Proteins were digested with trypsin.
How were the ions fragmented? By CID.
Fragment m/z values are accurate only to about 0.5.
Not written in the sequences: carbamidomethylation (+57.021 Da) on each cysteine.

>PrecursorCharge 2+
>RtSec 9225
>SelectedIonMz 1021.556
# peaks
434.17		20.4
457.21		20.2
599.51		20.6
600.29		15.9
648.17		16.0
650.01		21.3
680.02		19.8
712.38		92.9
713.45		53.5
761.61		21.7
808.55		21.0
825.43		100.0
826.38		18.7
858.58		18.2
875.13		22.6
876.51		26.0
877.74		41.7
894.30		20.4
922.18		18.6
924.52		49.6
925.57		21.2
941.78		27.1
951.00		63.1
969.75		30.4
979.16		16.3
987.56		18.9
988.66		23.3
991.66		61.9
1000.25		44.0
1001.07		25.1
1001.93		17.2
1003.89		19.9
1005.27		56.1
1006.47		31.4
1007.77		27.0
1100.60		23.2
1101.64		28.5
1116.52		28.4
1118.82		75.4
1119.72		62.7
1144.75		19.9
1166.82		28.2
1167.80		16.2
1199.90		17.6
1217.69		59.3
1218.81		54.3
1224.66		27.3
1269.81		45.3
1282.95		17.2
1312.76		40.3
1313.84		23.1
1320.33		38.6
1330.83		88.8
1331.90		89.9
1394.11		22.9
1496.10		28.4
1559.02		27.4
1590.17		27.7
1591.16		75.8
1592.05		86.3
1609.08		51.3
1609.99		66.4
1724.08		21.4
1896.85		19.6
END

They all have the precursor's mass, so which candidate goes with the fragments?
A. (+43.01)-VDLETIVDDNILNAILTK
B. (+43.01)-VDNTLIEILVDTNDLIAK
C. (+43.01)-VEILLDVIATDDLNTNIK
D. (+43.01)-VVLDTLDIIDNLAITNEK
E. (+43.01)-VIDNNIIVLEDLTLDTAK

E = (+43.01)-VIDNNIIVLEDLTLDTAK.

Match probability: 0.90
Fragment assignments:
  434.17 y4
  457.21 a4
  599.51 b5
  648.17 y6
  712.38 b6
  713.45 b6 iso1
  761.61 y7
  808.55 b7-NH3
  825.43 b7
  826.38 b7 iso1
  858.58 y8-H2O
  876.51 y8
  894.30 y16(2+)
  924.52 b8
  925.57 b8 iso1
  941.78 y17-H2O(2+)
  951.00 y17(2+)
  987.56 y9-H2O
  1005.27 y9
  1006.47 y9 iso1
  1100.60 y10-H2O
  1101.64 y10-NH3
  1118.82 y10
  1119.72 y10 iso1
  1166.82 b10
  1167.80 b10 iso1
  1217.69 y11
  1218.81 y11 iso1
  1330.83 y12
  1331.90 y12 iso1
  1609.08 b14
  1724.08 b15